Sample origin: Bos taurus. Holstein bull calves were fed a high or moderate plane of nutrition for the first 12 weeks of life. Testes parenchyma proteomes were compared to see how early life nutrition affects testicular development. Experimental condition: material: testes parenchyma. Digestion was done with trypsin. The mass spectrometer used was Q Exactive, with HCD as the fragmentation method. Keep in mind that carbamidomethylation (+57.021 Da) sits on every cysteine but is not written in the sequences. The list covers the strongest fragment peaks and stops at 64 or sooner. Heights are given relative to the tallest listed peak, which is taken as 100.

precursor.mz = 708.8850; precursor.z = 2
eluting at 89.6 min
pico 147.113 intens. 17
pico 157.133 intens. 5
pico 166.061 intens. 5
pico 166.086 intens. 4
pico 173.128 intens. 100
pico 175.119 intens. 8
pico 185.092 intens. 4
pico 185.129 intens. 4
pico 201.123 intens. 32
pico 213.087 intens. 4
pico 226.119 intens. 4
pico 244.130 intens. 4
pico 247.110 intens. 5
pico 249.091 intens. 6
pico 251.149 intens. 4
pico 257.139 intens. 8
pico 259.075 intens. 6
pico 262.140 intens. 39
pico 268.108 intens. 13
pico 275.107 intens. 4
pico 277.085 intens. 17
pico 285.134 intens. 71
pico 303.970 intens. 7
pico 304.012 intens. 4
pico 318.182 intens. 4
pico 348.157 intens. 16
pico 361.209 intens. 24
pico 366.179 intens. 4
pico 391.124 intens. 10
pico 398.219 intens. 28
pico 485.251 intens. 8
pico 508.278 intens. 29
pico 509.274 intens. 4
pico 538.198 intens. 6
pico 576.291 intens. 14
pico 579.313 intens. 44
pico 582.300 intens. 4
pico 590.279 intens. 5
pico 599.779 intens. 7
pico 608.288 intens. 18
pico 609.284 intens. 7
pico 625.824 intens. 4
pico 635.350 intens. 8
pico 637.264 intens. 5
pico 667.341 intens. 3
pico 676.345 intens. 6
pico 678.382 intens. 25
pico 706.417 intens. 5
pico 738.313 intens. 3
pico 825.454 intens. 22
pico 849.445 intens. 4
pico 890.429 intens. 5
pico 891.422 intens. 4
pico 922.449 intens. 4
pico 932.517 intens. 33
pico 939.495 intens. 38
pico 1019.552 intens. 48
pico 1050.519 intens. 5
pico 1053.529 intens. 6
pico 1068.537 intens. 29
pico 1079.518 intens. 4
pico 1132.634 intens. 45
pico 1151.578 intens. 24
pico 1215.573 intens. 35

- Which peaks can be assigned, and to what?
  175.119 = y1 +R, 706.417 = y6, 932.517 = y8 +PE, 1019.552 = y9 +S, 1132.634 = y10 +I, 635.350 = y11++ +H, 285.134 = b2 +FH, 398.219 = b3 +I, 485.251 = b4 +S, 582.300 = b5 +P, 257.139 = a2, 318.182 = int(GFL)

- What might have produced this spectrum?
  FHISPEGFLTIR [99%]
Probable second peptide in the scan: TVM(ox)ENFVAFVDK (2+), giving 147.113 = y1, 201.123 = b2, 262.140 = y2, 348.157 = b3, 361.209 = y3, 508.278 = y4, 579.313 = y5, 678.382 = y6, 738.313 = b6, 825.454 = y7, 939.495 = y8, 1068.537 = y9, 1215.573 = y10